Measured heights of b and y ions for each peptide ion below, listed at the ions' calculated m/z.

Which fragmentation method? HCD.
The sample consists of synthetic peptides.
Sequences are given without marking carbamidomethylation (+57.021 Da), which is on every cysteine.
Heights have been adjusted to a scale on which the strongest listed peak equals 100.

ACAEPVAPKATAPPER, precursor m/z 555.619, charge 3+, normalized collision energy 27
175.119 2 y1
232.075 24 b2
249.637 1 y4(2+)
303.112 8 b3
401.214 1 y3
432.155 5 b4
435.246 1 y8(2+)
483.772 9 y9(2+)
498.267 7 y4
519.291 6 y10(2+)
529.208 1 b5
568.825 2 y11(2+)
569.304 2 y5
617.351 74 y12(2+)
628.276 1 b6
670.352 3 y6
681.872 22 y13(2+)
699.313 2 b7
717.391 100 y14(2+)
741.389 3 y7
797.406 4 y15(2+)
869.484 1 y8
966.537 10 y9
1037.574 3 y10
1233.695 1 y12

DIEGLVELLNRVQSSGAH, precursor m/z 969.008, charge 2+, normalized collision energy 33
156.077 100 y1
227.114 8 y2
229.118 11 b2
284.135 8 y3
358.161 5 b3
371.167 5 y4
415.182 23 b4
458.199 14 y5
528.266 16 b5
586.258 6 y6
705.378 7 y13(2+)
790.431 13 y15(2+)
841.427 5 y8
854.952 10 y16(2+)
955.470 8 y9
1068.554 9 y10
1181.639 8 y11
1310.681 9 y12
1409.750 5 y13

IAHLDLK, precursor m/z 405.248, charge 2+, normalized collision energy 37
147.113 100 y1
185.128 7 b2
218.139 3 b4(2+)
260.197 81 y2
313.187 15 y5(2+)
322.187 57 b3
348.706 5 y6(2+)
375.224 19 y3
488.308 21 y4
550.298 19 b5
625.367 12 y5
696.404 9 y6

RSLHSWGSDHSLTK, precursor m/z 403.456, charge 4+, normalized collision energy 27
147.113 41 y1
244.140 7 b2
247.645 68 b4(2+)
248.160 28 y2
291.161 31 b5(2+)
293.171 16 y5(2+)
344.170 1 y9(3+)
350.685 3 y6(2+)
357.224 100 b3
361.245 12 y3
373.181 18 y10(3+)
384.201 12 b6(2+)
388.516 38 b10(3+)
394.201 19 y7(2+)
412.712 6 b7(2+)
417.527 37 b11(3+)
418.867 4 y11(3+)
422.712 43 y8(2+)
448.277 51 y4
455.222 7 b12(3+)
456.228 8 b8(2+)
488.904 17 b13(3+)
494.283 52 b4
513.741 85 b9(2+)
515.751 15 y9(2+)
559.267 22 y10(2+)
581.315 20 b5
582.271 8 b10(2+)
585.336 9 y5
625.787 8 b11(2+)
700.362 3 y6
787.394 6 y7
844.416 35 y8
1026.475 4 b9